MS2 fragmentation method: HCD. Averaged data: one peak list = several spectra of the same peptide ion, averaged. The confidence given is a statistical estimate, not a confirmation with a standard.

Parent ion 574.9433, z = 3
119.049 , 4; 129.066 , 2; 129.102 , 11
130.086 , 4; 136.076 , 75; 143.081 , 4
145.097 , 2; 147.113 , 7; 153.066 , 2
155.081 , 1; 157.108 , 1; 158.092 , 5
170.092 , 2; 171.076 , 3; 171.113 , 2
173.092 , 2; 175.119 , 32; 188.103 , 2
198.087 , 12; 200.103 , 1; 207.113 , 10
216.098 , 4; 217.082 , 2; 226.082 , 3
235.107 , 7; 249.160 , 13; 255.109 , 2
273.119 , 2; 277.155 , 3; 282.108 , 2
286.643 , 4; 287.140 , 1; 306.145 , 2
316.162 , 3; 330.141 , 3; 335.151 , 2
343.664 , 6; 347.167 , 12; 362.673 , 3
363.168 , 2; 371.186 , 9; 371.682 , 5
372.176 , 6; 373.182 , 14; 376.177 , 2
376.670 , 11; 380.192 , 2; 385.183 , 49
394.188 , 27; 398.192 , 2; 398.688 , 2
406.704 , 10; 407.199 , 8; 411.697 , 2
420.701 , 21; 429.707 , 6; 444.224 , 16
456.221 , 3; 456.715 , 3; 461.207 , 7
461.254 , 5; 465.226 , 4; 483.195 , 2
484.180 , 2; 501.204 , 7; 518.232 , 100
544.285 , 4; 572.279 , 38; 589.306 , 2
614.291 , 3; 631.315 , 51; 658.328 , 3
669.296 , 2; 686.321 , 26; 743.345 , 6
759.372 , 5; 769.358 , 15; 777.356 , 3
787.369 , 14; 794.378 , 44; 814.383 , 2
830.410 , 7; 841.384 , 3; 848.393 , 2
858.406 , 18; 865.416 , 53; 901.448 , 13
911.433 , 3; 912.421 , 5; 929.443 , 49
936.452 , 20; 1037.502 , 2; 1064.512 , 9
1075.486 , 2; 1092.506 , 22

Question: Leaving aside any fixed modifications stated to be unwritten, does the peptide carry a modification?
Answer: No.

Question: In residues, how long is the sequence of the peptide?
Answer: Peptide length = 16 residues.

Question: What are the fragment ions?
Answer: 175.12 y1, 347.17 y3, 461.21 y4, 518.23 y5, 631.32 y6, 316.16 y6^2, 794.38 y7, 865.42 y8, 936.45 y9, 1037.50 y10, 373.18 b3, 444.22 b4, 572.28 b5, 286.64 b5^2, 686.32 b6, 343.66 b6^2, 787.37 b7, 394.19 b7^2, 858.41 b8, 429.71 b8^2, 929.44 b9, 465.23 b9^2, 1092.51 b10, 157.11 y1-H2O, 158.09 y1-NH3, 273.12 y2-NH3, 330.14 y3-NH3, 501.20 y5-NH3, 614.29 y6-NH3, 777.36 y7-NH3, 848.39 y8-NH3, 669.30 b6-NH3, 335.15 b6-NH3^2, 769.36 b7-H2O, 385.18 b7-H2O^2, 841.38 b8-NH3, 420.70 b8-H2O^2, 911.43 b9-H2O, 912.42 b9-NH3, 456.22 b9-H2O^2, 456.72 b9-NH3^2, 1075.49 b10-NH3, 544.29 a5, 658.33 a6, 759.37 a7, 830.41 a8, 901.45 a9, 1064.51 a10, 143.08 int AA, 145.10 int TA-CO, 155.08 int TA-H2O, 171.11 int IG, 173.09 int TA, 188.10 int NT-CO, 198.09 int NT-H2O, 200.10 int AQ, 207.11 int AY-CO, 216.10 int NT, 217.08 int TD, 235.11 int AY, 249.16 int YI-CO, 277.16 int YI, 287.14 int NTA, 306.15 int AAY, 136.08 imm(Y)

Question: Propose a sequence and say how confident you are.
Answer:
#1 RTDAQNTAAYIGNGDR, 99%